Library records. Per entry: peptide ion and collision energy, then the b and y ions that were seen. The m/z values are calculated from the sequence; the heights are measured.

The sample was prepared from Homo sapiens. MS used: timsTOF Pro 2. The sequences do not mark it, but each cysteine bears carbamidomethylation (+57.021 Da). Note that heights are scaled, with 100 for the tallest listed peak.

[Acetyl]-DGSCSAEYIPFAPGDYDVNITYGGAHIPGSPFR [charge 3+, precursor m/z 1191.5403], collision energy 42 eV
548.288 51 y11++
563.294 22 y5
629.820 73 y12++
660.346 50 y6
680.344 38 y13++
736.886 45 y14++
749.241 17 b7
773.430 22 y7
793.907 42 y15++
900.955 15 y17++
910.489 30 y8
912.304 66 b8
982.487 68 y18++
1025.388 40 b9
1038.548 27 y10
1068.511 19 y20++
1095.569 33 y11
1117.037 73 y21++
1122.441 42 b10
1152.556 39 y22++
1226.090 34 y23++
1258.633 28 y12
1274.616 100 y24++
1331.158 20 y25++
1340.546 7 b12
1359.680 8 y13
1400.595 37 b26++
1412.690 45 y26++
1472.765 13 y14
1477.211 17 y27++
1512.730 14 y28++
1586.807 22 y15

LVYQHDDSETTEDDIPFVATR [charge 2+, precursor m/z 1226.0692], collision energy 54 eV
347.204 10 y3
593.341 52 y5
641.341 39 b5
690.393 43 y6
756.367 94 b6
803.477 83 y7
871.394 47 b7
918.504 100 y8
1162.574 73 y10
1364.669 75 y12

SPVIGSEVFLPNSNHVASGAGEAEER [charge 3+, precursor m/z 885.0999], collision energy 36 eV
284.160 82 b3
670.341 56 b7
769.409 61 b8
812.869 73 y16++
818.364 63 y8
839.433 87 b16++
905.396 45 y9
942.945 60 y18++
976.433 39 y10
992.480 100 y19++
1029.562 70 b10
1100.517 34 y21++
1129.028 66 y22++
1185.570 43 y23++

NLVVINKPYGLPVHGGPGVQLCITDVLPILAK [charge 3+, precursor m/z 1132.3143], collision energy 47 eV
228.134 64 b2
327.203 100 b3
426.271 90 b4
444.318 73 y4
539.355 82 b5
541.371 71 y5
868.550 36 y8
897.513 65 y17++
926.024 79 y18++
956.544 46 b19++
994.554 78 y19++
1157.130 57 b22++
1211.715 38 b11
1427.786 34 b27++

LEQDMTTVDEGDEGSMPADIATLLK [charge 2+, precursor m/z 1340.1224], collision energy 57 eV
474.329 98 y4
545.366 100 y5
718.308 79 b6
773.477 86 y7
819.355 87 b7
918.424 81 b8
941.567 91 y9
1033.451 44 b9
1159.639 87 y11
1334.542 76 b12
1517.752 51 y15

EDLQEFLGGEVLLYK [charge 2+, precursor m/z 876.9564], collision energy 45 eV
358.161 50 b3
423.260 50 y3
486.219 41 b4
536.344 49 y4
615.262 86 b5
635.413 40 y5
762.330 53 b6
764.455 28 y6
821.477 43 y7
875.415 50 b7
878.498 100 y8
991.582 66 y9
1138.651 36 y10
1267.693 14 y11
1330.652 21 b12
1395.752 4 y12

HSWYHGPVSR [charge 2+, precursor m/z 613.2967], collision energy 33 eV
515.294 74 y5
652.353 69 y6
711.300 26 b5
815.416 33 y7
1001.495 100 y8

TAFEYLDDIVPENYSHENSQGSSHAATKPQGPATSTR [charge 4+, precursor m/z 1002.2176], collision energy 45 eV
320.160 100 b3
449.203 44 b4
612.266 88 b5
689.358 87 y7
725.350 59 b6
914.469 8 y9
955.404 60 b8
1042.564 50 y10
1056.507 95 y21++
1068.488 39 b9
1069.471 27 b18++
1143.612 19 y11
1214.649 69 y12
1371.627 70 y26++
1393.652 76 b12
1420.153 72 y27++

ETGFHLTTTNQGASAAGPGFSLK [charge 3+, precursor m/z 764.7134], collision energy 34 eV
347.229 40 y3
424.237 100 y9++
551.762 53 b10++
615.791 56 b11++
644.302 54 b12++
648.372 41 y6
685.330 32 b6
705.393 33 y7
758.855 58 b15++
776.430 36 y8
786.378 66 b7
794.374 49 b16++
847.467 78 y9
871.411 27 b18++
887.426 28 b8
934.499 61 y10
1005.536 38 y11
1031.521 53 y21++
1062.558 34 y12
1102.516 39 b10
1230.575 19 b11

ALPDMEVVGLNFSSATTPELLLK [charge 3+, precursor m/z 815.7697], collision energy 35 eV
457.781 100 y8++
528.249 23 b5
653.866 71 y12++
657.291 39 b6
712.460 49 y6
756.360 55 b7
813.508 46 y7
855.428 42 b8
895.009 69 y17++
912.450 99 b9
914.556 60 y8
1025.534 30 b10
1072.625 15 y10
1131.090 64 y21++
1159.657 40 y11

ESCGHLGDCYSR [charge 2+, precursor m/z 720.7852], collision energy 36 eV
571.193 80 b5
585.245 55 y4
684.277 20 b6
700.272 28 y5
741.298 55 b7
757.293 100 y6
870.377 86 y7
1007.436 25 y8
1064.458 25 y9

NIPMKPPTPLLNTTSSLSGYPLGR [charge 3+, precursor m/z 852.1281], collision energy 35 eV
442.277 36 y4
475.259 97 y9++
488.768 87 b9++
545.310 56 b10++
569.299 100 y11++
584.323 61 b5
605.341 67 y5
662.362 91 y6
681.375 85 b6
749.394 64 y7
759.921 65 b14++
862.478 76 y8
903.495 64 b17++
947.011 59 b18++
949.510 56 y9
986.031 75 y19++
1036.542 24 y10
1057.054 28 b20++
1089.613 39 b10
1115.599 18 y21++
1137.590 55 y11
1162.122 77 b22++
1164.125 69 y22++
1202.697 36 b11
1238.638 98 y12
1352.680 33 y13